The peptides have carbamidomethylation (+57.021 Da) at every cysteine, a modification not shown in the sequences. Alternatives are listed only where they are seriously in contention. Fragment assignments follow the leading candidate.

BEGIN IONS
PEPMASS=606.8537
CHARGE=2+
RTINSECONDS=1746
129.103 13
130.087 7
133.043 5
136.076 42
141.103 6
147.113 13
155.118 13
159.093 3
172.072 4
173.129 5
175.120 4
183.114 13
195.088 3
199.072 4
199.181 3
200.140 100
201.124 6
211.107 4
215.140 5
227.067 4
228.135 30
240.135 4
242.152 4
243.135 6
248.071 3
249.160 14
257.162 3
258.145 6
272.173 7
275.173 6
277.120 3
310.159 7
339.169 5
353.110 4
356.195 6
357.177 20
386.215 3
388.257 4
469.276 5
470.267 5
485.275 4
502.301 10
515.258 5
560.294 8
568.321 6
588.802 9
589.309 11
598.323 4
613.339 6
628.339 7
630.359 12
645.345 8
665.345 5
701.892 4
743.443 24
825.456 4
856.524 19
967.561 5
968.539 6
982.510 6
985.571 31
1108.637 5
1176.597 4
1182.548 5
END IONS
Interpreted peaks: 129.103: y1-H2O, 130.087: y1-NH3, 147.113: y1, 200.140: a2, 211.107: b2-NH3, 215.140: int IE-CO, 228.135: b2, 242.152: int IQ, 243.135: int IE, 257.162: y2-H2O, 258.145: y2-NH3, 275.173: y2, 339.169: b3-H2O, 356.195: int IQN, 357.177: b3, 388.257: y3, 469.276: int IIQN, 470.267: b4, 485.275: y4-NH3, 502.301: y4, 613.339: y5-NH3, 630.359: y5, 743.443: y6, 825.456: b7, 856.524: y7, 967.561: y8-H2O, 968.539: y8-NH3, 985.571: y8
Putative peptide: NIEIIQNLQK (prob. 0.99)
Modified residues: none
Elemental formula: C53H93N15O17
Theoretical neutral mass: 1211.6874 Da
Error: +4.5 ppm
Bonds covered: 8 of 9

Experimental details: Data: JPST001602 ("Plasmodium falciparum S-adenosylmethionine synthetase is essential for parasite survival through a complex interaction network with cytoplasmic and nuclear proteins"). The sample: organism: Plasmodium falciparum; strain: NF54; extract: streptavidin pull-down of biotinylated proteins; method: nanoLC-MS/MS Orbitrap Exploris 480 DDA positive mode. The digest was prepared with trypsin. The fragmentation method was HCD.